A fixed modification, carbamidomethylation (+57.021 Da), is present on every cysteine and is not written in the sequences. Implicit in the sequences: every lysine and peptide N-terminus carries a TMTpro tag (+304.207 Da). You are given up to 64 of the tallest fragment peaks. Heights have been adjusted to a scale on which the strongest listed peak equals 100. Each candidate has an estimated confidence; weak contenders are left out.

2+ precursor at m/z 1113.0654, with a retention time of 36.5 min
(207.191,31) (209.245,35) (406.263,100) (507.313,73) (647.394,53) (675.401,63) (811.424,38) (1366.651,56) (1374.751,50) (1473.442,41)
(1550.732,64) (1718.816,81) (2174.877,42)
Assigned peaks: 811.424 [y7]; 1366.651 [y13]; 1550.732 [y15 +PS]; 1718.816 [y17 +PA]; 406.263 [b1 +T]; 507.313 [b2 +T]; 675.401 [b4 +PA]
Peptide: TTPAPSPGSANESFFAPSR
Probability: 90%
Calculated monoisotopic mass: 2224.1085 Da | Precursor mass error: +3.5 ppm | Matched intensity: 65% | Backbone bonds with an ion: 5 of 18 | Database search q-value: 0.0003 | Source protein: Mid1-interacting protein 1 (Mid1ip1, Q9CQ20) | Measured neutral mass: 2224.116 Da | Residues whose order the peaks leave open: P3-A4, P5-S6, P7-E12, S13-R19

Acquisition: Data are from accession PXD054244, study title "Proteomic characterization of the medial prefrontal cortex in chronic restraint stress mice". Source species: Mus musculus. Sample details: material: medial prefrontal cortex. Cleavage enzyme: trypsin. Run on Orbitrap Fusion Lumos.